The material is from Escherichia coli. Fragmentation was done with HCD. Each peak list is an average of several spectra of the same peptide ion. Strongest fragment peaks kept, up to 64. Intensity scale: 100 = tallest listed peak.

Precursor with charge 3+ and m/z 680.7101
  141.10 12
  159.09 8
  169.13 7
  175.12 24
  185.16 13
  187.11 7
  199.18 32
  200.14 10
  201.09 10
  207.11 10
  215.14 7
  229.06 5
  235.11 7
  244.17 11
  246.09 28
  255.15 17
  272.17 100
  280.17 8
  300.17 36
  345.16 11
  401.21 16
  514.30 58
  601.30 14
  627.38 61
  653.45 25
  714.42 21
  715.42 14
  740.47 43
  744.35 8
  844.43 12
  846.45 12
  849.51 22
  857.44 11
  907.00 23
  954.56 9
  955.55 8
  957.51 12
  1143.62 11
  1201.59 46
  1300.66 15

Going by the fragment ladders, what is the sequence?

For precursor m/z 680.7101 and charge 3+: neutral mass 2039.108 Da.

y series (read from the C-terminus; start 19.018, water plus a proton):
y1 175.12: +156.10 = R
y2 272.17: +97.05 = P
y3 401.21: +129.04 = E
y4 514.30: +113.09 = L/I
y5 627.38: +113.08 = L/I
y6 740.47: +113.09 = L/I
y8 954.56: +214.09 = possibly D + V (order not shown)
Last y ion to whole peptide (MH+): 1085.56 = a gap, left open

The b ladder begins at 1.007 (a proton) and is read from the N-terminus:
b2 246.09: +245.08 = possibly M + N (order not shown)
b3 345.16: +99.07 = V
b(n) 844.43: +499.27 = a gap, left open
b(n) 957.51: +113.08 = L/I
b(n) 1201.59: +244.08 = possibly D + E, or M(+15.99) + P (order not shown)
b(n) 1300.66: +99.07 = V

The complement of y 954.56 lies 129.05 from b 957.51: E
The complement of y 954.56 lies 115.03 from b 1201.59: D

Putting the steps together: [gap 245.08]V[gap 499.27]LEDVLLLEPR. This is not a full sequence. L stands for leucine or isoleucine, which have the same mass.

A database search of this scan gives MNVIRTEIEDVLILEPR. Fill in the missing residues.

245.08 = MN (calculated 245.083)
499.27 = IRTE (calculated 499.275)
The whole peptide comes to 2039.109 Da, against 2039.108 measured.

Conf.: very strong
Fragment annotation: 175.12 [y(1)], 229.06 [b(2)-NH3], 246.09 [b(2)], 255.15 [y(2)-NH3], 272.17 [y(2)], 345.16 [b(3)], 401.21 [y(3)], 514.30 [y(4)], 601.30 [b(10)++], 627.38 [y(5)], 740.47 [y(6)], 844.43 [b(7)], 954.56 [y(8)], 955.55 [y(8) M+1], 957.51 [b(8)], 1201.59 [b(10)], 1300.66 [b(11)]